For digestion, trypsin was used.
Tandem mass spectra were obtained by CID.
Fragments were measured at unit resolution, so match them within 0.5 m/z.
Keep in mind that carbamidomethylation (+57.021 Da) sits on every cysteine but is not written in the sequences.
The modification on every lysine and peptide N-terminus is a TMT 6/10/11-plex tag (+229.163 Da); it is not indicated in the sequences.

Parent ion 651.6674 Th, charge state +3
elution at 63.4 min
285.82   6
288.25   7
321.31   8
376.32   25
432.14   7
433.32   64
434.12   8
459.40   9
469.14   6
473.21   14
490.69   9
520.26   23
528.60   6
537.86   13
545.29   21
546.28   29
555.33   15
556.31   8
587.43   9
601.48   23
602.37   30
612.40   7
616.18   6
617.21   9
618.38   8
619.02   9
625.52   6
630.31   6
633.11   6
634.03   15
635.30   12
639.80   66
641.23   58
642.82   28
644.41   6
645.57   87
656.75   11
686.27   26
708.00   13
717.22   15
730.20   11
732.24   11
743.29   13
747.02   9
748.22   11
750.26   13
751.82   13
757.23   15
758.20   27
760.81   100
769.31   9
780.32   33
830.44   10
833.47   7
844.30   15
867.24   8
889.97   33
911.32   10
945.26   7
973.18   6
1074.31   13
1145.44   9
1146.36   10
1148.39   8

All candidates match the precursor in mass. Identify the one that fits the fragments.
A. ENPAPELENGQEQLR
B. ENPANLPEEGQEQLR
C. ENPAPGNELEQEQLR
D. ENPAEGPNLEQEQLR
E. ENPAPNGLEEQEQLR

A = ENPAPELENGQEQLR.

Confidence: very strong
Identified fragments:
288.25 y2
545.29 y4
730.20 y6
844.30 y7
656.75 y11++
473.21 b2
867.24 b6
490.69 b7++
555.33 b8++
612.40 b9++
769.31 b12++
833.47 b13++
889.97 b14++
546.28 b8-H2O++
641.23 b4 or b10++
645.57 precursor-H2O+++